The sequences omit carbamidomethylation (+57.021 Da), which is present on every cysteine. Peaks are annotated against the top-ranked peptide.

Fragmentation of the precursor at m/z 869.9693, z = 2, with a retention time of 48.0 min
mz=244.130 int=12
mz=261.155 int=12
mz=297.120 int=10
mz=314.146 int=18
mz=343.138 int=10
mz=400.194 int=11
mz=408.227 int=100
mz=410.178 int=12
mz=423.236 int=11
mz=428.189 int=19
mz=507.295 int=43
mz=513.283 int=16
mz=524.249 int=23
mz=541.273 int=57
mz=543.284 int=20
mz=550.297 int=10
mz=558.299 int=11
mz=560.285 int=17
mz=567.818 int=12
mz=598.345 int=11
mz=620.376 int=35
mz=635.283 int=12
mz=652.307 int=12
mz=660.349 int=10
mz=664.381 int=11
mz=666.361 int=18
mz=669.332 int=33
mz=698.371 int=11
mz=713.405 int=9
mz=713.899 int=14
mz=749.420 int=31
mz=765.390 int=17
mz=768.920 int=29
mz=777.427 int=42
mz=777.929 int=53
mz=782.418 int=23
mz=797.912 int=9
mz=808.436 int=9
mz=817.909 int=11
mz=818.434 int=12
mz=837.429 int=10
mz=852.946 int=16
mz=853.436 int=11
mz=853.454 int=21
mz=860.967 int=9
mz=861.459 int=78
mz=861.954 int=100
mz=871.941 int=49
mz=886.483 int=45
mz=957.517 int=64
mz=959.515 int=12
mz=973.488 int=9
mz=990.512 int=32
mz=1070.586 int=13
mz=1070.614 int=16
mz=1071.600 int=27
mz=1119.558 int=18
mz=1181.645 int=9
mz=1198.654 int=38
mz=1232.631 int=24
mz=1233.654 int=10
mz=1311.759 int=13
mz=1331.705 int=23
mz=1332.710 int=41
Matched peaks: y2 +NK = 261.155, y3 +F = 408.227, y4 +V = 507.295, y5 +I = 620.376, y6 +E = 749.420, y7 +H = 886.483, y8 +A = 957.517, y9 +L = 1070.586, y10 +Q = 1198.654, y11 +L = 1311.759, y12^2 +N = 713.405, y13^2 +Q = 777.427, b3 +NAQ = 314.146, b4 +N = 428.189, b5 +L = 541.273, b6 +Q = 669.332, b7 +L = 782.418, b8 +A = 853.454, b9 +H = 990.512, b10 +E = 1119.558, b10^2 = 560.285, b11 +I = 1232.631, b12 +V = 1331.705, b12^2 = 666.361, y2-NH3 = 244.130, y10-NH3 = 1181.645, y13-NH3^2 = 768.920, b3-NH3 = 297.120, b4-H2O = 410.178, b5-NH3 = 524.249, b6-NH3 = 652.307, b7-NH3 = 765.390, b9-NH3 = 973.488, a4 = 400.194, parent-H2O^2 = 860.967, parent-NH3^2 = 861.459, y13^2 M+1 = 777.929, parent-NH3^2 M+1 = 861.954
Proposed sequence: NAQNLQLAHEIVFNK
Chance of being right: 99%
Molecular formula: C77H123N23O23
Theoretical neutral mass: 1737.9162 Da
Matched intensity: 74%
Backbone bonds with an ion: 12 of 14
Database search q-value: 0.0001
Observed mass: 1737.924 Da
Residues the ladder does not order: N1-A2, N14-K15

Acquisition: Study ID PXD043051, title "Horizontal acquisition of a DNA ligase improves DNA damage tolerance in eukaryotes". Sample: Adineta vaga. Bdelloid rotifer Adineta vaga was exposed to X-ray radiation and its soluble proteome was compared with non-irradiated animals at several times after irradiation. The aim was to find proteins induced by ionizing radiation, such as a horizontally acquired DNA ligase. Experimental condition: material: whole animal soluble protein extract. For digestion, trypsin was used. Mass spectrometer used: timsTOF Pro.